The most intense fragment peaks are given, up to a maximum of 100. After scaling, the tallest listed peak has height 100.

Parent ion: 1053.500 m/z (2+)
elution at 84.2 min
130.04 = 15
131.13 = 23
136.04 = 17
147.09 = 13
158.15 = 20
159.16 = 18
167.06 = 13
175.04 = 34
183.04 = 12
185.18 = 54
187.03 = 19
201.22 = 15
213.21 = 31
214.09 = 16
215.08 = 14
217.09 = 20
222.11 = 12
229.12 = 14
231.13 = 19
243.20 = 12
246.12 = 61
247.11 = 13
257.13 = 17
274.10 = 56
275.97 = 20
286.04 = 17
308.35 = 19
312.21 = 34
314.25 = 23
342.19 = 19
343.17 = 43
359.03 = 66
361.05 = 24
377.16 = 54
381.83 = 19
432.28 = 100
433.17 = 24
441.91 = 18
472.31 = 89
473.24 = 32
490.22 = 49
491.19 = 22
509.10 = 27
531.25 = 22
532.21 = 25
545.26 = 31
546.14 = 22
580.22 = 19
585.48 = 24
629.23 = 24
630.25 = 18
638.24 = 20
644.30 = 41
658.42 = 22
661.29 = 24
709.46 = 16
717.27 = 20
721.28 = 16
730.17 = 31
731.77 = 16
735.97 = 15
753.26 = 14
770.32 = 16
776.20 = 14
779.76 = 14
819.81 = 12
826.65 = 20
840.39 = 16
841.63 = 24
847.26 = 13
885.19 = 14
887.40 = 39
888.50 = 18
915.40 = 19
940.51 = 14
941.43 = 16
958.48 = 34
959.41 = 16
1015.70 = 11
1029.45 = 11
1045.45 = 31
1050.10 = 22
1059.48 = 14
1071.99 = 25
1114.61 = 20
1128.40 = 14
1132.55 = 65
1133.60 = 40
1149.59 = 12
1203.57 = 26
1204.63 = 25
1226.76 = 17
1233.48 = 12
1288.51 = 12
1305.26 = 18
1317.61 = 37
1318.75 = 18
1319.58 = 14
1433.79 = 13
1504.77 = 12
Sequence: LC(+57.02)DTIADNASSAGWVLGEAR - 99%
Modifications: carbamidomethylation on C2 | Formula: C88H140N26O32S | Explained intensity: 34% | Protein: 2-keto-4-pentenoate hydratase (MSMEG_5940, A0R4S8) | Residues: 152-171 | Protein's organism: Mycolicibacterium smegmatis | Neutral mass: 2104.985 Da | Residues the ladder does not order: L1-C2, D3-T4, I5-D7, G13-W14, G17-A19
Annotated peaks: 432.28 is y4+ | 1132.55 is y11+ | 246.12 is y2+ or a2+ | 274.10 is b2+ | 490.22 is b4+ | 644.30 is y6+ | 1133.60 is y11+ isotope | 887.40 is y8+ | 1317.61 is y13+ | 958.48 is y9+ | 175.04 is y1+ | 1045.45 is y10+ | 545.26 is y5+ | 1203.57 is y12+ | 1204.63 is y12+ isotope | 433.17 is y4+ isotope | 361.05 is a3+ | 491.19 is b4+ isotope | 1318.75 is y13+ isotope | 888.50 is y8+ isotope | 941.43 is y9-NH3+ | 959.41 is y9+ isotope | 940.51 is y9-H2O+ | 229.12 is y2-NH3+

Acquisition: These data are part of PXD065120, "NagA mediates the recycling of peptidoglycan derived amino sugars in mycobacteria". The sample was obtained from Mycolicibacterium smegmatis. The sample: material: whole cells; medium: Middlebrook 7H9; time: mid-exponential phase (OD600 0.8); genotype: nagA deletion mutant. Enzyme used for proteolysis: trypsin. Instrument for these spectra: Orbitrap Fusion. Fragment tolerance: 0.5 m/z.